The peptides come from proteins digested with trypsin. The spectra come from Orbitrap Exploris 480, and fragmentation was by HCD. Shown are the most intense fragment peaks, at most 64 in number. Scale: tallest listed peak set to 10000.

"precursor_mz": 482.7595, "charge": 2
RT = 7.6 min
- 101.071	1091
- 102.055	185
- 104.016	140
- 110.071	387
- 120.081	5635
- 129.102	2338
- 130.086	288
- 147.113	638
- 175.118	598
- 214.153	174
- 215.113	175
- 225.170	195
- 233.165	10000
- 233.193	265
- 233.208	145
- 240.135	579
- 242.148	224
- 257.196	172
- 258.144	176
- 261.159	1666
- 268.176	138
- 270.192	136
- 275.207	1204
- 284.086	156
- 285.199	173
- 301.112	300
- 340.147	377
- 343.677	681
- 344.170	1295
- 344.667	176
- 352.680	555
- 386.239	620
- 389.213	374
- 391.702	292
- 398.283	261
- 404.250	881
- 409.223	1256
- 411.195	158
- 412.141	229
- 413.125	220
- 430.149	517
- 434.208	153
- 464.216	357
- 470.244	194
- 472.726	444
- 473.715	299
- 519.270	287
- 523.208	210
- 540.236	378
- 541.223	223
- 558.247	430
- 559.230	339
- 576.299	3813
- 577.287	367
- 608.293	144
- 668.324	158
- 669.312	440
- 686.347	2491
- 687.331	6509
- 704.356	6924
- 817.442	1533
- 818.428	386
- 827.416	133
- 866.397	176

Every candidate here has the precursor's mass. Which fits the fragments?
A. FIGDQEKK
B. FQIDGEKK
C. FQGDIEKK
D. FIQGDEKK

Pick D, FIQGDEKK. Looking at matched b and y ions, we get 8 for A, 7 for B, 5 for C and 10 for D.

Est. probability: 99%
Peak labels:
101.071	imm Q
102.055	imm E
120.081	imm F
129.102	y1-H2O
130.086	y1-NH3
147.113	y1
214.153	int. IQ-CO
233.165	a2
240.135	int. EK-H2O
242.148	int. IQ
257.196	y2-H2O
258.144	int. EK
261.159	b2
275.207	y2
301.112	int. QGD
343.677	y6-H2O^2
344.170	y6-NH3^2
352.680	y6^2
386.239	y3-H2O
389.213	b3
404.250	y3
409.223	y7^2
576.299	y5
686.347	y6-H2O
687.331	y6-NH3
704.356	y6
817.442	y7